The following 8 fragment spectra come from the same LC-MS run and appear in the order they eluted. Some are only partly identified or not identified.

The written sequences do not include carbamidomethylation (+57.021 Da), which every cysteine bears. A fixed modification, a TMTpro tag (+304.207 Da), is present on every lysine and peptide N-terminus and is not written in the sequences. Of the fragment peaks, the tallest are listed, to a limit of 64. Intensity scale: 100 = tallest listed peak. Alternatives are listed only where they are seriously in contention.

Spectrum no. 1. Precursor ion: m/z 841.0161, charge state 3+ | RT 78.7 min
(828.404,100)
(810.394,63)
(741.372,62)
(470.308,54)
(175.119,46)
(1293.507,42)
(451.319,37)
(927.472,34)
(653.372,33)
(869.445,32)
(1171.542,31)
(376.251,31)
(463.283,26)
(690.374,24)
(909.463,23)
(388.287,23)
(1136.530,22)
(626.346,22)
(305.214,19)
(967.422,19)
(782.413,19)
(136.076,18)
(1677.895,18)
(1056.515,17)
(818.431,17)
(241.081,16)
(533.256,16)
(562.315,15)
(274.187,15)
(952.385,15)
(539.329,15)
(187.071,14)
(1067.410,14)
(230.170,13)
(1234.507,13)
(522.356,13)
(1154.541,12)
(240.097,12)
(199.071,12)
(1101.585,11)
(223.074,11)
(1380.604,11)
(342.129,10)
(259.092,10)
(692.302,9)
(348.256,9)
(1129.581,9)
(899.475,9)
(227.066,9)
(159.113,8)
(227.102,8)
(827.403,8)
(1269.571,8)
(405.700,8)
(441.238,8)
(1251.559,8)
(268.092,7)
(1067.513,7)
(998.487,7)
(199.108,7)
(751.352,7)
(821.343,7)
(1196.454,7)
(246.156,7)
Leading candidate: ASYDSVEDSS(+79.97)ESENS(+79.97)PVVR
Chance of being right: 65%
Not ruled out: ASYDSVEDS(+79.97)SESENS(+79.97)PVVR, 35%
Positional isomers that this scan does not fully resolve.
Fragment matches under the best match:
| m/z | ion |
|---|---|
| 136.08 | Y immonium |
| 175.12 | y1 |
| 274.19 | y2 |
| 305.21 | tag ion |
| 348.26 | a1 |
| 376.25 | b1 |
| 463.28 | b2 |
| 470.31 | y4 |
| 539.33 | y5-H3PO4 |
| 626.35 | b3 |
| 653.37 | y6-H3PO4 |
| 741.37 | b4 |
| 751.35 | y6 |
| 782.41 | y7-H3PO4 |
| 810.39 | b5-H2O |
| 828.40 | b5 |
| 869.45 | y8-H3PO4 |
| 899.48 | a6 |
| 909.46 | b6-H2O |
| 927.47 | b6 |
| 967.42 | y8 |
| 998.49 | y9-H3PO4 |
| 1056.52 | b7 |
| 1171.54 | b8 |

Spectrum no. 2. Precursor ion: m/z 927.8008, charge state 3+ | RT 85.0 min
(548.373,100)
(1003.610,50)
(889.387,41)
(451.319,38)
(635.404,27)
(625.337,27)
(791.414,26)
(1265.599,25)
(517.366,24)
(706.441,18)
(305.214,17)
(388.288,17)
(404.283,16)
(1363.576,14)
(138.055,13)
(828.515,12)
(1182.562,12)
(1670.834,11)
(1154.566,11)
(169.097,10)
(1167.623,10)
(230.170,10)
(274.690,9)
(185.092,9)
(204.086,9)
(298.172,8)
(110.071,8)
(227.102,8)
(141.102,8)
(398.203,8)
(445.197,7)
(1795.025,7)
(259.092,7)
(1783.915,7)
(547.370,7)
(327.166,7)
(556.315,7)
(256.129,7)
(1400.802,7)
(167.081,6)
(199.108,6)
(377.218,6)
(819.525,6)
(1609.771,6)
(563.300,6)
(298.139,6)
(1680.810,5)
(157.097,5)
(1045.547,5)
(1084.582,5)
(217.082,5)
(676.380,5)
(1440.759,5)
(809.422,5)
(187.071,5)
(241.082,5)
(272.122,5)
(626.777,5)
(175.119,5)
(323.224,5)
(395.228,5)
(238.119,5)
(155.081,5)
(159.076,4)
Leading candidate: NHS(+79.97)PS(+79.97)PPVTPTGAAPSLASPK
Chance of being right: 95%
Not ruled out: -
PTMs: phosphorylation on S3 and phosphorylation on S5
Intensity explained: 62%
Backbone bonds with an ion: 9 of 20
Order not shown by the fragments: N1-H2, S3-S5, P6-T9, P10-A14, P15-S16
Fragment matches:
| m/z | ion |
|---|---|
| 110.07 | H immonium |
| 141.10 | int(AP-CO) |
| 157.10 | int(PS-CO) |
| 159.08 | int(TG) |
| 167.08 | int(PS-H2O) |
| 169.10 | int(AP) |
| 185.09 | int(PS) |
| 199.11 | int(TP) |
| 238.12 | int(PTG-H2O) |
| 256.13 | int(PTG) |
| 274.69 | y2++ |
| 305.21 | tag ion |
| 327.17 | int(PTGA) |
| 395.23 | int(PPVT) |
| 398.20 | int(PTGAA) |
| 445.20 | b5-H3PO4++ |
| 451.32 | y1 |
| 548.37 | y2 |
| 556.32 | b2 |
| 625.34 | b3-H3PO4 |
| 635.40 | y3 |
| 706.44 | y4 |
| 819.53 | y5 |
| 889.39 | b5-H3PO4 |
| 1003.61 | y7 |
| 1182.56 | b8-H3PO4 |
| 1363.58 | b9-H2O |
| 1400.80 | y12 |
| 1609.77 | b13-H3PO4 |
| 1680.81 | b14-H3PO4 |
| 1795.03 | y16 |

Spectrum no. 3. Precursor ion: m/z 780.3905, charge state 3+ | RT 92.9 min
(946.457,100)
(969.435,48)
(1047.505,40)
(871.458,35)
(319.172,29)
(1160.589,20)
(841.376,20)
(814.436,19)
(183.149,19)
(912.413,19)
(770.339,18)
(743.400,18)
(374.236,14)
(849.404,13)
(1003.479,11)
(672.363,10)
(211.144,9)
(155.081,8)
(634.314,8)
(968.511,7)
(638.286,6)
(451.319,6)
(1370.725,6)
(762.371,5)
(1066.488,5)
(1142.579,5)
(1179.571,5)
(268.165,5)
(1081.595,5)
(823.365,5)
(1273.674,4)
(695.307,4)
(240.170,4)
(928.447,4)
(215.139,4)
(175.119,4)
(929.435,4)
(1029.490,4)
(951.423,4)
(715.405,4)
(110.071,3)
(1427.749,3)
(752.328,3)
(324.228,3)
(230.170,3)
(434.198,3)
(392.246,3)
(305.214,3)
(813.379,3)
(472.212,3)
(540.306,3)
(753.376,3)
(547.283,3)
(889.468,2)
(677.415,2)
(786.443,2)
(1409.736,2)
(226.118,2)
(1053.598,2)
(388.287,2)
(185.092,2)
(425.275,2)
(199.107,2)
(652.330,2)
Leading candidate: S(+79.97)PSGGAAGPLLTPSQSLDGSR
Chance of being right: 98%
Not ruled out: -
PTMs: phosphorylation on S1
Intensity explained: 89%
Backbone bonds with an ion: 16 of 20
Order not shown by the fragments: P2-G5, G19-S20
Fragment matches:
| m/z | ion |
|---|---|
| 155.08 | int(GP) |
| 175.12 | y1 |
| 183.15 | int(PL-CO) |
| 185.09 | int(PS) |
| 199.11 | int(TP) |
| 211.14 | int(PL) |
| 215.14 | int(LT) |
| 226.12 | int(AGP) |
| 268.17 | int(GPL) |
| 305.21 | tag ion |
| 319.17 | y3 |
| 324.23 | int(PLL) |
| 425.28 | int(PLLT) |
| 434.20 | y4 |
| 472.21 | b1 |
| 547.28 | y5 |
| 634.31 | y6 |
| 638.29 | b3-H2O |
| 672.36 | b5-H3PO4 |
| 695.31 | b4-H2O |
| 743.40 | b6-H3PO4 |
| 752.33 | b5-H2O |
| 762.37 | y7 |
| 770.34 | b5 |
| 813.38 | a6 |
| 814.44 | b7-H3PO4 |
| 823.37 | b6-H2O |
| 841.38 | b6 |
| 849.40 | y8 |
| 871.46 | b8-H3PO4 |
| 912.41 | b7 |
| 928.45 | y9-H2O |
| 929.44 | y9-NH3 |
| 946.46 | y9 |
| 951.42 | b8-H2O |
| 968.51 | b9-H3PO4 |
| 969.44 | b8 |
| 1029.49 | y10-H2O |
| 1047.51 | y10 |
| 1066.49 | b9 |
| 1081.60 | b10-H3PO4 |
| 1142.58 | y11-H2O |
| 1160.59 | y11 |
| 1179.57 | b10 |
| 1273.67 | y12 |
| 1370.73 | y13 |
| 1409.74 | y14-H2O |
| 1427.75 | y14 |

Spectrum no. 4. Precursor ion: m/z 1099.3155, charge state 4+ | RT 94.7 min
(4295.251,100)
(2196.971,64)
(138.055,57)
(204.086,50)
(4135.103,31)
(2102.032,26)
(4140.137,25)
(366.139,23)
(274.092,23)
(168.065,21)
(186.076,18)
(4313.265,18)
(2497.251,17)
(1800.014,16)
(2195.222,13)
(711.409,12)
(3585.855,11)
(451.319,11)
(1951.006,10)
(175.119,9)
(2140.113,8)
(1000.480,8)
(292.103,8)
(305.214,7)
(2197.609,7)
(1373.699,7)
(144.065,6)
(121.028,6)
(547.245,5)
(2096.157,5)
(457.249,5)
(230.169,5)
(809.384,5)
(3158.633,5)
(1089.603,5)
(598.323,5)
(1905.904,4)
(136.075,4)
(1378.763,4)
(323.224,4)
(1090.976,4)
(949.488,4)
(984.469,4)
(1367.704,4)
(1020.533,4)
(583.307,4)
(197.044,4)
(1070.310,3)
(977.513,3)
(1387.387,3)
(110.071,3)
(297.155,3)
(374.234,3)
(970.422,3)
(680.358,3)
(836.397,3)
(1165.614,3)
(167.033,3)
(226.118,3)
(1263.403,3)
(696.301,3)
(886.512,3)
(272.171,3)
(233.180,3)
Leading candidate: S(+79.97)SHLPTEVTEKPQAVPVSFEFTEAKDENER
Chance of being right: 65%
Not ruled out: SS(+79.97)HLPTEVTEKPQAVPVSFEFTEAKDENER, 25%
Positional isomers that this scan does not fully resolve.
Fragment matches under the best match:
| m/z | ion |
|---|---|
| 110.07 | H immonium |
| 175.12 | y1 |
| 297.16 | int(PQA) |
| 305.21 | tag ion |
| 547.25 | y4 |
| 583.31 | y7++ |
| 598.32 | b3-H3PO4 |
| 696.30 | b3 |
| 711.41 | b4-H3PO4 |
| 809.38 | b4 |
| 836.40 | y11++ |
| 949.49 | b11++ |
| 1165.61 | y7 |
| 1367.70 | b10-H3PO4 |
| 1800.01 | b11-H3PO4 |
| 1905.90 | y13 |
| 2096.16 | b14-H3PO4 |
| 2102.03 | y15 |
| 2195.22 | b15-H3PO4 |
| 2197.61 | parent++ |
| 2497.25 | y19 |
| 3585.86 | y26 |

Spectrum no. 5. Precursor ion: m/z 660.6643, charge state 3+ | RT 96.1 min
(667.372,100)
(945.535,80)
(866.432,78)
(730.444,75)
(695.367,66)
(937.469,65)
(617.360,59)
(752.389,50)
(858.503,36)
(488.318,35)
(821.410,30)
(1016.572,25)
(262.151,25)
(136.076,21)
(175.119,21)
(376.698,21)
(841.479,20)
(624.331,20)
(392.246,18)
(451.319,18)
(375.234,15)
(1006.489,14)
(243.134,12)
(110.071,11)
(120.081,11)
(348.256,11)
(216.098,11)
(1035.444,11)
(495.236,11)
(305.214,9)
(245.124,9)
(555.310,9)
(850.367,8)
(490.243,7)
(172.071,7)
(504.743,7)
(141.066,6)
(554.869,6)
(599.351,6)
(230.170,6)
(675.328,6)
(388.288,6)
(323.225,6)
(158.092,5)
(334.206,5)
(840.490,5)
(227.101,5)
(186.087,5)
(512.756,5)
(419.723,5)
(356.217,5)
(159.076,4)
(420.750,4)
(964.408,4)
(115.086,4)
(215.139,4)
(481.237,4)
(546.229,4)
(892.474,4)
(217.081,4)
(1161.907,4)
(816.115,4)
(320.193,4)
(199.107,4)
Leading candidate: SYS(+79.97)AGNASQLELLSR
Chance of being right: 99%
Not ruled out: -
PTMs: phosphorylation on S3
Intensity explained: 72%
Backbone bonds with an ion: 12 of 14
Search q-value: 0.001
Order not shown by the fragments: S3-G5
Fragment matches:
| m/z | ion |
|---|---|
| 136.08 | Y immonium |
| 141.07 | int(AS-H2O) |
| 158.09 | y1-NH3 |
| 159.08 | int(AS) |
| 172.07 | int(GN) |
| 175.12 | y1 |
| 186.09 | int(NA) |
| 215.14 | int(LE-CO) |
| 216.10 | int(SQ) |
| 243.13 | int(LE) |
| 245.12 | y2-NH3 |
| 262.15 | y2 |
| 305.21 | tag ion |
| 356.22 | int(LEL) |
| 375.23 | y3 |
| 392.25 | b1 |
| 420.75 | y7-H2O++ |
| 488.32 | y4 |
| 555.31 | b2 |
| 599.35 | y5-H2O |
| 617.36 | y5 |
| 624.33 | b3-H3PO4 |
| 695.37 | b4-H3PO4 |
| 730.44 | y6 |
| 752.39 | b5-H3PO4 |
| 840.49 | y7-H2O |
| 841.48 | y7-NH3 |
| 850.37 | b5 |
| 858.50 | y7 |
| 866.43 | b6-H3PO4 |
| 937.47 | b7-H3PO4 |
| 945.54 | y8 |
| 964.41 | b6 |
| 1016.57 | y9 |
| 1035.44 | b7 |

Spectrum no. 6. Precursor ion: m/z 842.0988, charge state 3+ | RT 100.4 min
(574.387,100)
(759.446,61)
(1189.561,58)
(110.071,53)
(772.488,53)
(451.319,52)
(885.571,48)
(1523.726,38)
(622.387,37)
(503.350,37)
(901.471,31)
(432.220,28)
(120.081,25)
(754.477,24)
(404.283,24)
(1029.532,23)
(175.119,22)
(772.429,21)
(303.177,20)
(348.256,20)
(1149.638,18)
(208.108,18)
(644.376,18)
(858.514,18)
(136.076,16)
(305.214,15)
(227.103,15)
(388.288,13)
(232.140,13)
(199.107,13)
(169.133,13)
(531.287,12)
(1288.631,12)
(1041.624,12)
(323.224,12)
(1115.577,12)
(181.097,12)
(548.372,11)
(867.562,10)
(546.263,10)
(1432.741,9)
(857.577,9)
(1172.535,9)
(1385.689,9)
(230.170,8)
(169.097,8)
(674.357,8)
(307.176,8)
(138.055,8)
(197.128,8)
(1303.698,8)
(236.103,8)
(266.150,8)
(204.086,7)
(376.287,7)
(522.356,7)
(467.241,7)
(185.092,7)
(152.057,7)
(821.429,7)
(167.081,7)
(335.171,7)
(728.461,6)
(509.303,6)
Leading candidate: VVAPTISS(+79.97)PVCQEQLVEAGR
Chance of being right: 85%
Not ruled out: VVAPTIS(+79.97)SPVCQEQLVEAGR, 10%
Positional isomers that this scan does not fully resolve.
PTMs: phosphorylation on S8
Intensity explained: 55%
Backbone bonds with an ion: 17 of 19
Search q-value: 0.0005
Order not shown by the fragments: P4-T5, S7-S8
Fragment matches under the best match:
| m/z | ion |
|---|---|
| 169.10 | int(AP) |
| 169.13 | int(PV-CO) |
| 175.12 | y1 |
| 181.10 | int(PT-H2O) |
| 197.13 | int(PV) |
| 199.11 | int(PT) |
| 232.14 | y2 |
| 266.15 | y5++ |
| 303.18 | y3 |
| 305.21 | tag ion |
| 376.29 | a1 |
| 404.28 | b1 |
| 432.22 | y4 |
| 503.35 | b2 |
| 531.29 | y5 |
| 574.39 | b3 |
| 644.38 | y6 |
| 754.48 | b5-H2O |
| 772.43 | y7 |
| 772.49 | b5 |
| 857.58 | a6 |
| 867.56 | b6-H2O |
| 885.57 | b6 |
| 901.47 | y8 |
| 1029.53 | y9 |
| 1041.62 | b8-H3PO4 |
| 1172.54 | y10-NH3 |
| 1189.56 | y10 |
| 1288.63 | y11 |
| 1385.69 | y12 |

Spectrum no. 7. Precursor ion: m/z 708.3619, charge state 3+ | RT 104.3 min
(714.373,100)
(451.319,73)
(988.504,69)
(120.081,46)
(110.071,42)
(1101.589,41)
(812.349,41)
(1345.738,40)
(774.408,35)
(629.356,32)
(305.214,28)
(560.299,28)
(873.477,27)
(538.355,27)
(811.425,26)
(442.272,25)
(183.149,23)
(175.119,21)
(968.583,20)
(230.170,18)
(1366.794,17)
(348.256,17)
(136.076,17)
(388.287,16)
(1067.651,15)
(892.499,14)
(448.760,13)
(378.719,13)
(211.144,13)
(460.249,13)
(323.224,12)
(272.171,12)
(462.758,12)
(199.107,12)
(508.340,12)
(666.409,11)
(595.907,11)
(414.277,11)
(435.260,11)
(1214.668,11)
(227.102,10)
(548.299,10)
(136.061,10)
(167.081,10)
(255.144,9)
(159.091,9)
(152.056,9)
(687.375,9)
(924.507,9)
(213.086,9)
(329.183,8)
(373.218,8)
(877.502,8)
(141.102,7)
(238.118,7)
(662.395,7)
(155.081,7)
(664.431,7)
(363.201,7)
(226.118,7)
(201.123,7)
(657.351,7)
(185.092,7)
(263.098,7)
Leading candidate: DAS(+79.97)PGPLIDVSNISTPR
Chance of being right: 99%
Not ruled out: -
PTMs: phosphorylation on S3
Intensity explained: 40%
Backbone bonds with an ion: 11 of 16
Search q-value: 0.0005
Order not shown by the fragments: D1-G5, N12-I13
Fragment matches:
| m/z | ion |
|---|---|
| 175.12 | y1 |
| 255.14 | y2-NH3 |
| 272.17 | y2 |
| 305.21 | tag ion |
| 373.22 | y3 |
| 460.25 | y4 |
| 560.30 | b3-H3PO4 |
| 657.35 | b4-H3PO4 |
| 687.38 | y6 |
| 714.37 | b5-H3PO4 |
| 774.41 | y7 |
| 811.43 | b6-H3PO4 |
| 812.35 | b5 |
| 873.48 | y8 |
| 924.51 | b7-H3PO4 |
| 988.50 | y9 |
| 1101.59 | y10 |
| 1214.67 | y11 |

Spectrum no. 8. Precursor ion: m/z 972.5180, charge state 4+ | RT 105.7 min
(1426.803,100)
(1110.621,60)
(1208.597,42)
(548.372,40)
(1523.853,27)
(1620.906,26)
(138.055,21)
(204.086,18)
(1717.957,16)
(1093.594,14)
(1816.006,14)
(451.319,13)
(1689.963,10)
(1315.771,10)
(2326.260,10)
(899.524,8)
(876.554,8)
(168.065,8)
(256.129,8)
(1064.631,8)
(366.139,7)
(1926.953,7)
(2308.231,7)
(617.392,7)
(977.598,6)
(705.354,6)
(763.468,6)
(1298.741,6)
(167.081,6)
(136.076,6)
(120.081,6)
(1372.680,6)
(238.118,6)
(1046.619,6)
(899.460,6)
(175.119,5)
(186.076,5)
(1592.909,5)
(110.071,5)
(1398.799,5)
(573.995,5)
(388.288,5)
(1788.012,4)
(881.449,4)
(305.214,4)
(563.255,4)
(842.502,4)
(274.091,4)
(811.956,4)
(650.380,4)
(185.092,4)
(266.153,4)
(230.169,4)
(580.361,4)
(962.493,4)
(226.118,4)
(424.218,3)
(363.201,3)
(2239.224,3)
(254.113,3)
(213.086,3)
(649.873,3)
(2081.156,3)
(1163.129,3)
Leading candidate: LMTLLTSPHQPPPPPPASASPSAVPNGPQS(+79.97)PK
Chance of being right: 99%
Not ruled out: -
PTMs: phosphorylation on S30
Intensity explained: 69%
Backbone bonds with an ion: 14 of 31
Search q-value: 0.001
Order not shown by the fragments: L1-T3, P8-H9, P14-S20, P21-V24, P25-S30
Fragment matches:
| m/z | ion |
|---|---|
| 110.07 | H immonium |
| 167.08 | int(SP-H2O) |
| 185.09 | int(SP) |
| 226.12 | int(QP) |
| 238.12 | int(PAS-H2O) |
| 256.13 | int(PAS) |
| 305.21 | tag ion |
| 363.20 | int(PPPA) |
| 424.22 | int(PPASA) |
| 451.32 | y1 |
| 548.37 | y2 |
| 617.39 | y3-H3PO4 |
| 649.87 | b9++ |
| 650.38 | b3 |
| 763.47 | b4 |
| 842.50 | y5-H3PO4 |
| 876.55 | b5 |
| 899.52 | y6-H3PO4 |
| 977.60 | b6 |
| 1046.62 | b7-H2O |
| 1064.63 | b7 |
| 1110.62 | y8-H3PO4 |
| 1163.13 | b20++ |
| 1208.60 | y8 |
| 1298.74 | b9 |
| 1398.80 | a10 |
| 1426.80 | b10 |
| 1523.85 | b11 |
| 1592.91 | a12 |
| 1620.91 | b12 |
| 1689.96 | a13 |
| 1717.96 | b13 |
| 2308.23 | b20-NH3 |

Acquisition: Species: Rattus norvegicus. Conditions of this sample: material: hippocampus; time: aged (70 weeks old at start); extract: phosphopeptide enrichment; tmt mix: ethanol gavage and water gavage rats; fraction: 11. The protein sample was treated with trypsin for digestion. Acquisition was done on Q Exactive HF.